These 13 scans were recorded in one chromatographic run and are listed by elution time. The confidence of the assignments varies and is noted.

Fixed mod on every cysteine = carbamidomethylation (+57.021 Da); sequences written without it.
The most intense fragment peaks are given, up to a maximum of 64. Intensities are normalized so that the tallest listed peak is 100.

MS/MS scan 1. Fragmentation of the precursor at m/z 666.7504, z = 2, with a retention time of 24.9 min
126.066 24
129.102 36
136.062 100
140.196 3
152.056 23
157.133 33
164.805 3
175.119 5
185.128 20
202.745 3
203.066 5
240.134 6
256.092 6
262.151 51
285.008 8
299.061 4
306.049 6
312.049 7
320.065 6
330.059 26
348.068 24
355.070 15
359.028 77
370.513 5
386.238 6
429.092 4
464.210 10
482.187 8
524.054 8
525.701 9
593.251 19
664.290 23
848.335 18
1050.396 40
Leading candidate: LASDS[Phospho]DAESDSR - very strong, 98%
Fragment ions:
m/z 157.13: a2
m/z 175.12: y1
m/z 185.13: b2
m/z 262.15: y2
m/z 464.21: y4
m/z 482.19: y9-H3PO4^2+
m/z 525.70: y10-H3PO4^2+
m/z 593.25: y5
m/z 664.29: y6
m/z 848.34: y8-H3PO4
m/z 1050.40: y10-H3PO4

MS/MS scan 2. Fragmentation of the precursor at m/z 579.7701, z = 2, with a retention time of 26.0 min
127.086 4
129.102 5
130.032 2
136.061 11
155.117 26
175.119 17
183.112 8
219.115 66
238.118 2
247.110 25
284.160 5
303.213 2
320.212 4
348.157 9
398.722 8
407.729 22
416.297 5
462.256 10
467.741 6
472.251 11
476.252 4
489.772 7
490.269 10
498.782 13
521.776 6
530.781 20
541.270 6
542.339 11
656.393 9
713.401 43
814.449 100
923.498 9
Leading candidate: M[Oxidation]VTGNGS[Phospho]LKR - very strong, 99%
Fragment ions:
m/z 175.12: y1
m/z 183.11: b2-CH4SO
m/z 219.12: a2
m/z 247.11: b2
m/z 284.16: b3-CH4SO
m/z 303.21: y2
m/z 348.16: b3
m/z 407.73: y8-H3PO4^2+
m/z 416.30: y3
m/z 530.78: precursor-H3PO4^2+
m/z 542.34: y5-H3PO4
m/z 713.40: y7-H3PO4
m/z 814.45: y8-H3PO4

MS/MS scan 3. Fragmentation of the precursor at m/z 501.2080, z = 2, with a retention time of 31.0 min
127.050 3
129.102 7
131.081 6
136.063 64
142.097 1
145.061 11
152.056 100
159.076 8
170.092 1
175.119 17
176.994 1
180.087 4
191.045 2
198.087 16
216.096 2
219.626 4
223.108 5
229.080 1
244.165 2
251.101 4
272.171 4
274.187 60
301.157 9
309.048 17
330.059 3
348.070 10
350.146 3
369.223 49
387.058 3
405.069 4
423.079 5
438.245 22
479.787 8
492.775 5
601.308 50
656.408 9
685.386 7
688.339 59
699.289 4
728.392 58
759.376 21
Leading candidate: GSASYS[Phospho]PPR - very strong, 99%
Fragment ions:
m/z 127.05: b2-H2O
m/z 131.08: SA-CO internal
m/z 145.06: b2
m/z 159.08: SA internal
m/z 175.12: y1
m/z 198.09: b3-H2O
m/z 216.10: b3
m/z 219.63: y4-H3PO4^2+
m/z 223.11: SY-CO internal
m/z 251.10: SY internal
m/z 272.17: y2
m/z 301.16: y5-H3PO4^2+
m/z 350.15: y5^2+
m/z 369.22: y3
m/z 438.25: y4-H3PO4
m/z 601.31: y5-H3PO4
m/z 688.34: y6-H3PO4
m/z 699.29: y5
m/z 759.38: y7-H3PO4

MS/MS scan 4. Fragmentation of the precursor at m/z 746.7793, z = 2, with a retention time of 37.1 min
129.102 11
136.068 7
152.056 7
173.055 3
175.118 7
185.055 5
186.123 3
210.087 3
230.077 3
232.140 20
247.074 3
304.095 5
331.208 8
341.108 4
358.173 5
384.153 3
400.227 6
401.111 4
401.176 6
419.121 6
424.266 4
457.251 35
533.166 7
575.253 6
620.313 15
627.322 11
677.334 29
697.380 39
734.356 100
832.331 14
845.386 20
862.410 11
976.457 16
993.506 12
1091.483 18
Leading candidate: DGMDNQGGYGS[Phospho]VGR - very strong, 99%
Fragment ions:
m/z 173.06: b2
m/z 175.12: y1
m/z 230.08: DN internal
m/z 232.14: y2
m/z 247.07: MD internal
m/z 304.10: b3
m/z 331.21: y3
m/z 400.23: y4-H3PO4
m/z 401.11: b4-H2O
m/z 419.12: b4
m/z 457.25: y5-H3PO4
m/z 533.17: b5
m/z 620.31: y6-H3PO4
m/z 677.33: y7-H3PO4
m/z 734.36: y8-H3PO4
m/z 832.33: y8
m/z 862.41: y9-H3PO4
m/z 976.46: y10-H3PO4
m/z 1091.48: y11-H3PO4

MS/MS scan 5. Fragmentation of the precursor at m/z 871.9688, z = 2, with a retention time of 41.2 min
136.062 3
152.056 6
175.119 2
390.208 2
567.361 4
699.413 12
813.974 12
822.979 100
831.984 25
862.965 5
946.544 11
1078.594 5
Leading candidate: LTPVRPAAAS[Phospho]PIVSGAR - strong, 90%
Fragment ions:
m/z 175.12: y1
m/z 390.21: y4
m/z 567.36: b5
m/z 699.41: y7
m/z 822.98: precursor-H3PO4^2+
m/z 862.97: precursor-H2O^2+
m/z 946.54: b10-H3PO4
m/z 1078.59: y12-H3PO4

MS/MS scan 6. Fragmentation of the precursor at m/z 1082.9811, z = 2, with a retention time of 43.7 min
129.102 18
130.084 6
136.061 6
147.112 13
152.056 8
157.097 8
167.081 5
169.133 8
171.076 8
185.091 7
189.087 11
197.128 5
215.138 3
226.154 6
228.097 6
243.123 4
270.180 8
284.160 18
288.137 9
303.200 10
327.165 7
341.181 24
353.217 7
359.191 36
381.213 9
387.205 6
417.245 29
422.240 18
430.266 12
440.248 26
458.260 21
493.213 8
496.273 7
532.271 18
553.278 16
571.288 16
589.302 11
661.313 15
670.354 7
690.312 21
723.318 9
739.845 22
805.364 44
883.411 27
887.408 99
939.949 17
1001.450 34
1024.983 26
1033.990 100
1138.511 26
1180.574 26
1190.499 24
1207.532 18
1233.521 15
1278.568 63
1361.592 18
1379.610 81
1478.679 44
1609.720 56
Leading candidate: STIGVMVTAS[Phospho]HNPEEDNGVK - moderate, 70% or STIGVMVT[Phospho]ASHNPEEDNGVK - very weak, 25%
The site of the modification is ambiguous.
Fragment ions, assuming the first:
m/z 129.10: y1-H2O
m/z 130.08: y1-NH3
m/z 147.11: y1
m/z 157.10: GV internal
m/z 171.08: b2-H2O
m/z 189.09: b2
m/z 197.13: TI-H2O internal
m/z 215.14: TI internal
m/z 270.18: IGV internal
m/z 284.16: b3-H2O
m/z 288.14: GVM internal
m/z 303.20: y3
m/z 341.18: b4-H2O
m/z 359.19: b4
m/z 387.21: GVMV internal
m/z 417.25: y4
m/z 430.27: a5
m/z 440.25: b5-H2O
m/z 458.26: b5
m/z 532.27: y5
m/z 571.29: b6-H2O
m/z 589.30: b6
m/z 661.31: y6
m/z 670.35: b7-H2O
m/z 690.31: y13-H3PO4^2+
m/z 739.85: y14-H3PO4^2+
m/z 805.36: y15-H3PO4^2+
m/z 883.41: y17-H3PO4^2+
m/z 887.41: y8
m/z 939.95: y18-H3PO4^2+
m/z 1001.45: y9
m/z 1033.99: precursor-H3PO4^2+
m/z 1138.51: y10
m/z 1180.57: b12-H3PO4
m/z 1207.53: y11-H3PO4
m/z 1379.61: y13-H3PO4
m/z 1478.68: y14-H3PO4
m/z 1609.72: y15-H3PO4

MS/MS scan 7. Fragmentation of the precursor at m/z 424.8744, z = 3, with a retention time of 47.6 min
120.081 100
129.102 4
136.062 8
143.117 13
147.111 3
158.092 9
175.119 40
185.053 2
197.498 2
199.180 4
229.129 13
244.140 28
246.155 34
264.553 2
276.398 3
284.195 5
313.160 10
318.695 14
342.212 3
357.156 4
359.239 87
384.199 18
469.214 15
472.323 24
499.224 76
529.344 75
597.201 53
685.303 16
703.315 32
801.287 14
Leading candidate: RSS[Phospho]ADFGLLAR - strong, 85% or RS[Phospho]SADFGLLAR - very weak, 15%
The site of the modification is ambiguous.
Fragment ions, assuming the first:
m/z 120.08: Imm-F
m/z 158.09: y1-NH3
m/z 175.12: y1
m/z 229.13: y2-NH3
m/z 244.14: b2
m/z 246.16: y2
m/z 284.20: GLL internal
m/z 313.16: b3-H3PO4
m/z 342.21: y3-NH3
m/z 359.24: y3
m/z 384.20: b4-H3PO4
m/z 472.32: y4
m/z 499.22: b5-H3PO4
m/z 529.34: y5
m/z 597.20: b5
m/z 703.32: b7-H3PO4
m/z 801.29: b7

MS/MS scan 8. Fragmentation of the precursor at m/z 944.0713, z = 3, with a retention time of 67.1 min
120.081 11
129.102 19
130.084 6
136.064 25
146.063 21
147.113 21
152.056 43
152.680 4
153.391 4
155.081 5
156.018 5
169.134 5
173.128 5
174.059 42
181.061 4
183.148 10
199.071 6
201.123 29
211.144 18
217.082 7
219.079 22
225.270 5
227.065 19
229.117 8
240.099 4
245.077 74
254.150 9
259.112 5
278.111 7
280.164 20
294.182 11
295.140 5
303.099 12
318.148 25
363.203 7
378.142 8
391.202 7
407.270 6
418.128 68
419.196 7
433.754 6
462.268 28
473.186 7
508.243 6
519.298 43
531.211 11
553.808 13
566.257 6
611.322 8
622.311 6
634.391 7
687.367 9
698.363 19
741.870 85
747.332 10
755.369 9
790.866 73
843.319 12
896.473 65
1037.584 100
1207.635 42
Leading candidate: [Acetyl]-MEDLDQS[Phospho]PLVSSSDS[Phospho]PPRPQPAFK - very strong, 98%
Fragment ions:
m/z 120.08: Imm-F
m/z 129.10: y1-H2O
m/z 130.08: y1-NH3
m/z 146.06: a1
m/z 147.11: y1
m/z 174.06: b1
m/z 183.15: PL-CO internal
m/z 201.12: DL-CO internal
m/z 211.14: PL internal
m/z 217.08: ED-CO internal
m/z 227.07: ED-H2O internal
m/z 229.12: DL internal
m/z 245.08: ED internal
m/z 294.18: y2
m/z 303.10: b2
m/z 378.14: S[Phospho]PL internal
m/z 418.13: b3
m/z 462.27: y4
m/z 473.19: EDLD internal
m/z 519.30: y9^2+
m/z 531.21: b4
m/z 553.81: y10-H3PO4^2+
m/z 611.32: y11-H3PO4^2+
m/z 698.36: y13-H3PO4^2+
m/z 741.87: y14-H3PO4^2+
m/z 747.33: y13^2+
m/z 790.87: y14^2+
m/z 843.32: b7-H3PO4
m/z 896.47: y17-H3PO4^2+
m/z 1037.58: y9

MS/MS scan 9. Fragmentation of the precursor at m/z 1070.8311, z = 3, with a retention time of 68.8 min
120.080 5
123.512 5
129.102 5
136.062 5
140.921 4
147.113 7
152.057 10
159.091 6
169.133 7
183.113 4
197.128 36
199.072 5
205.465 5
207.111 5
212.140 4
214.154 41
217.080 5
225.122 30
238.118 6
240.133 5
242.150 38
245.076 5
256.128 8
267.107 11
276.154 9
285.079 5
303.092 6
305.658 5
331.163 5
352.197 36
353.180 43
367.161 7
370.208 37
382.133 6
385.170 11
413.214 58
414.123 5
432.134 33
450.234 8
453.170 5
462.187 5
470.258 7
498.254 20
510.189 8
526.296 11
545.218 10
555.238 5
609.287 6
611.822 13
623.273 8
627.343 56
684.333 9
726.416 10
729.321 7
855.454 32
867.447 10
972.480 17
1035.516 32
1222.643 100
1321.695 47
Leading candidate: QLQPASELWSS[Phospho]DGAAGLVGS[Phospho]LQEVTIHEK - very weak, 35% or QLQPASELWS[Phospho]SDGAAGLVGS[Phospho]LQEVTIHEK - very weak, 30% or QLQPAS[Phospho]ELWSSDGAAGLVGS[Phospho]LQEVTIHEK - very weak, 25%
The site of the modification is ambiguous.
Fragment ions, assuming the first:
m/z 129.10: y1-H2O
m/z 147.11: y1
m/z 159.09: Imm-W
m/z 199.07: SE-H2O internal
m/z 207.11: y3^2+
m/z 214.15: a2
m/z 217.08: SE internal
m/z 225.12: b2-NH3
m/z 238.12: PAS-H2O internal
m/z 242.15: b2
m/z 256.13: PAS internal
m/z 267.11: HE internal
m/z 276.15: y2
m/z 305.66: y5-NH3^2+
m/z 352.20: b3-H2O
m/z 353.18: b3-NH3
m/z 370.21: b3
m/z 385.17: PASE internal
m/z 413.21: y3
m/z 450.23: b4-NH3
m/z 470.26: LQEV internal
m/z 498.25: PASEL internal
m/z 526.30: y4
m/z 611.82: y11-H3PO4^2+
m/z 627.34: y5
m/z 684.33: PASELW internal
m/z 726.42: y6
m/z 855.45: y7
m/z 867.45: b8
m/z 1035.52: b9-H2O
m/z 1222.64: y11-H3PO4
m/z 1321.70: y12-H3PO4

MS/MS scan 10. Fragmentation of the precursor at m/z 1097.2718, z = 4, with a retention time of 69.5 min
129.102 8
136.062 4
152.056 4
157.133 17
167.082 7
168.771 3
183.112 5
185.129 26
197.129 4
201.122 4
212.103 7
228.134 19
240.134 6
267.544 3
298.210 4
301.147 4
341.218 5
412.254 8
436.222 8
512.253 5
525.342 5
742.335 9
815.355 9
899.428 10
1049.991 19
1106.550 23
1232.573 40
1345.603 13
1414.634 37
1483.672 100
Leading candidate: ALINLS[Phospho]PPSMVVQKPDYLNDFTHEIPNIQTDSYESMAK - weak, 45% or ALINLSPPS[Phospho]MVVQKPDYLNDFTHEIPNIQTDSYESMAK - very weak, 10%
The site of the modification is ambiguous.
Fragment ions, assuming the first:
m/z 129.10: y1-H2O
m/z 157.13: a2
m/z 185.13: b2
m/z 201.12: y2-NH3
m/z 212.10: PN internal
m/z 228.13: IN internal
m/z 298.21: b3
m/z 341.22: LIN internal
m/z 412.25: b4
m/z 436.22: y4
m/z 512.25: PPSMV internal
m/z 525.34: b5
m/z 742.34: y13^2+
m/z 815.36: y7
m/z 1414.63: y24^2+
m/z 1483.67: y13

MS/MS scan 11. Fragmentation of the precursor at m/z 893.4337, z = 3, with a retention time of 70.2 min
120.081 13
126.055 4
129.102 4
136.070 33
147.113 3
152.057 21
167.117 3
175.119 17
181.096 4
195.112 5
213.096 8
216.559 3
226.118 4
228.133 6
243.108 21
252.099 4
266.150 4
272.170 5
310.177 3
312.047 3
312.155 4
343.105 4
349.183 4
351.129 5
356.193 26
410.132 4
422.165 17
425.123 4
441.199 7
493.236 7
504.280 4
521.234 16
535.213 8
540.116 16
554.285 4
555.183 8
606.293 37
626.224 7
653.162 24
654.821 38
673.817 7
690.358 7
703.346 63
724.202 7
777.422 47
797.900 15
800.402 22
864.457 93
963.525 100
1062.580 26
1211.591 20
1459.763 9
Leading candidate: S[Phospho]LEEILNSIPPPPPPAMTNEAGAPR - strong, 90%
Fragment ions:
m/z 175.12: y1
m/z 226.12: GAP internal
m/z 266.15: PPA internal
m/z 272.17: y2
m/z 312.16: b3-H3PO4
m/z 410.13: b3
m/z 441.20: b4-H3PO4
m/z 554.29: b5-H3PO4
m/z 606.29: y12^2+
m/z 654.82: y13^2+
m/z 703.35: y14^2+
m/z 800.40: y16^2+
m/z 1211.59: y12

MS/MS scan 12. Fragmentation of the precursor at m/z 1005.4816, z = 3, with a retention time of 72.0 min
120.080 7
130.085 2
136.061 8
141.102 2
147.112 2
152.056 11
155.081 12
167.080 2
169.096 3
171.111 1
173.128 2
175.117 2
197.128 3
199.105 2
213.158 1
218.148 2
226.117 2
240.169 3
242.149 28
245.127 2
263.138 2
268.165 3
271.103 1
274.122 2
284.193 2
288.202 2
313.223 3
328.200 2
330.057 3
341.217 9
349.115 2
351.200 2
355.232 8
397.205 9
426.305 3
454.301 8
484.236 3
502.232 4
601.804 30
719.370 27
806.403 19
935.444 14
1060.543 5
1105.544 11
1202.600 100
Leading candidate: AAVVLCM[Oxidation]DVGFTMSNSIPGIESPFEQAK - weak, 45% or AAVVLCMDVGFTM[Oxidation]SNSIPGIESPFEQAK - weak, 45%
The site of the modification is ambiguous.
Fragment ions, assuming the first:
m/z 120.08: Imm-F
m/z 130.09: y1-NH3
m/z 147.11: y1
m/z 155.08: PG internal
m/z 171.11: AV internal
m/z 213.16: VL internal
m/z 218.15: y2
m/z 242.15: b3
m/z 245.13: PF internal
m/z 268.17: IPG internal
m/z 274.12: LC internal
m/z 313.22: a4
m/z 341.22: b4
m/z 397.21: PGIE internal
m/z 426.31: a5
m/z 454.30: b5
m/z 484.24: PGIES internal
m/z 601.80: y11^2+
m/z 719.37: y6
m/z 806.40: y7
m/z 935.44: y8
m/z 1105.54: y10
m/z 1202.60: y11

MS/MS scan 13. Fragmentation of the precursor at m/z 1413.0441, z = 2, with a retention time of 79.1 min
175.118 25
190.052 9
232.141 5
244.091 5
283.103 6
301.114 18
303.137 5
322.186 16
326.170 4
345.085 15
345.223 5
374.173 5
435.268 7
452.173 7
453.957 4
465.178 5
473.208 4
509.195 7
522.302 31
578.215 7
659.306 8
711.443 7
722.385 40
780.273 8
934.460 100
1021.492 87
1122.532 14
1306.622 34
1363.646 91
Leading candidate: QPNEGSS[Phospho]S[Phospho]QEEEGPSTSPDAESLFR - very weak, 35% or QPNEGS[Phospho]SS[Phospho]QEEEGPSTSPDAESLFR - very weak, 30% or QPNEGS[Phospho]S[Phospho]SQEEEGPSTSPDAESLFR - very weak, 25%
The site of the modification is ambiguous.
Fragment ions, assuming the first:
m/z 175.12: y1
m/z 244.09: NE internal
m/z 283.10: NEG-H2O internal
m/z 301.11: NEG internal
m/z 322.19: y2
m/z 435.27: y3
m/z 452.17: b4-NH3
m/z 509.20: b5-NH3
m/z 522.30: y4
m/z 722.39: y6
m/z 934.46: y8
m/z 1021.49: y9
m/z 1122.53: y10
m/z 1306.62: y12
m/z 1363.65: y13

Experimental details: Origin (species): Homo sapiens. The sample: material: cancer cell line. Proteins were subjected to digestion with trypsin. The instrument used was Q Exactive Plus.